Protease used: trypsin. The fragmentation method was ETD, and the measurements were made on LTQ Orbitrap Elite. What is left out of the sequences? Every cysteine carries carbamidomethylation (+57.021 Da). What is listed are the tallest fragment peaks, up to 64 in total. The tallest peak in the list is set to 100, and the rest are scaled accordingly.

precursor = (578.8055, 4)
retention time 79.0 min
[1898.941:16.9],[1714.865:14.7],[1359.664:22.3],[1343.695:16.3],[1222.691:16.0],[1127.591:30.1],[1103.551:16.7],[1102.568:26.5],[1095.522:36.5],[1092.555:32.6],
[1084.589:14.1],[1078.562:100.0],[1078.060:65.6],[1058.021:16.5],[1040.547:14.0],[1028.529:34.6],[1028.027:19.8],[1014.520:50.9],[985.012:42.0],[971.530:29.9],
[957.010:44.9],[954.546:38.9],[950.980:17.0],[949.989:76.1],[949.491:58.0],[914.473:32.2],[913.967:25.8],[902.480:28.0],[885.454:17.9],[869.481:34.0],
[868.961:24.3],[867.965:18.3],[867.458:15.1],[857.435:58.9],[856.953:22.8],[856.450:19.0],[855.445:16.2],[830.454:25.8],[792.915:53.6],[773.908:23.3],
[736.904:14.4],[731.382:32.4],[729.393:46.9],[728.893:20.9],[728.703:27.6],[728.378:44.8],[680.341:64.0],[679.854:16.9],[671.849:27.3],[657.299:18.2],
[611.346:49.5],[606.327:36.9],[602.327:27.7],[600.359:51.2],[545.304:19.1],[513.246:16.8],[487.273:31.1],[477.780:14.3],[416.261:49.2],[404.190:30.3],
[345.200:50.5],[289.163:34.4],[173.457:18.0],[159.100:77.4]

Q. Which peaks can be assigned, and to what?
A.
z1: 159.10
z3: 345.20
c3: 416.26
z9^2+: 477.78
z5: 487.27
c4: 545.30
z6: 600.36
c5: 602.33
z11^2+: 606.33
z12^2+: 671.85
c11^2+: 680.34
z7: 729.39
c13^2+: 792.92
z15^2+: 856.45
z15^2+ M+1: 856.95
c14^2+: 857.44
c15^2+: 913.97
c15^2+ M+1: 914.47
c16^2+: 949.49
c16^2+ M+1: 949.99
z9: 954.55
c8: 971.53
c17^2+: 985.01
c18^2+: 1028.53
c19^2+: 1078.06
c19^2+ M+1: 1078.56
c9: 1102.57
z12+H: 1343.70
c11: 1359.66

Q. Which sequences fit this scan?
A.
- IEREGQQLMQEKPELAASVR (confident)

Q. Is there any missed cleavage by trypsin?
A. n = 1; after R3.

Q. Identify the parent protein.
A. Spectrin beta chain (Sptbn4, Q8VIE5), residues 1359 to 1378.

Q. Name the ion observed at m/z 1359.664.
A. It is c11 at m/z 1359.664: the first 11 residues (IEREGQQLMQE), charge 1+.

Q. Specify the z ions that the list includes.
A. z1, z3, z5, z6, z7, z9, z11, z12 and z15.